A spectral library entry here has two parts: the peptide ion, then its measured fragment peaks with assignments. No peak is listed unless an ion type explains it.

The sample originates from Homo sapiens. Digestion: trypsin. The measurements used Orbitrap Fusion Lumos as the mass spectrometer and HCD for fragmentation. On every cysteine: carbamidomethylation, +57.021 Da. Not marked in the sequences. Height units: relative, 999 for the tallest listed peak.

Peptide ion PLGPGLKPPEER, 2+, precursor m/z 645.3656
175.12 315 y1
183.15 324 a2
212.10 456 internal GPG
268.17 192 b3
304.16 261 y2
325.19 188 internal LGPG
507.33 181 a6
511.78 226 y9(2+)
535.32 142 b6
540.30 680 y10(2+)
596.84 180 y11(2+)
597.34 225 y11(2+) M+1
627.31 999 y5
636.35 127 parent-18(2+)
755.40 372 y6
1022.56 193 y9
1079.58 424 y10
1192.66 136 y11
Estimated confidence: 99%

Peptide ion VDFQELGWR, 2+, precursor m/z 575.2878
120.08 738 immonium F
143.12 92 internal LG-28
159.09 51 immonium W
171.11 110 internal LG
175.12 177 y1
187.11 212 a2
215.10 390 b2
235.11 106 internal DF-28
258.11 63 internal QE
263.10 59 internal DF
276.13 262 internal FQ
361.20 65 y2
362.17 67 b3
385.70 95 y6-18(2+)
391.16 57 internal DFQ
405.18 87 internal FQE
418.22 518 y3
459.73 79 y7-17(2+)
468.24 60 y7(2+)
520.20 66 internal DFQE
531.30 517 y4
619.27 37 b5
642.34 76 y5-18
660.35 999 y5
770.39 47 y6-18
788.40 617 y6
918.45 51 y7-17
935.47 764 y7
1033.48 82 y8-17
1050.50 643 y8
Estimated confidence: 99%

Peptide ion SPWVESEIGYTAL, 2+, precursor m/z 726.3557
132.10 252 y1
136.08 999 immonium Y
157.10 161 a2
159.09 842 immonium W
185.09 204 b2
203.14 467 y2
371.17 306 b3
383.21 215 internal PWV
470.24 161 b4
599.28 233 b5
797.35 254 b7-18
815.36 584 b7
900.45 148 a8
928.44 360 b8
967.45 206 b9-18
985.46 408 b9
Estimated confidence: 99%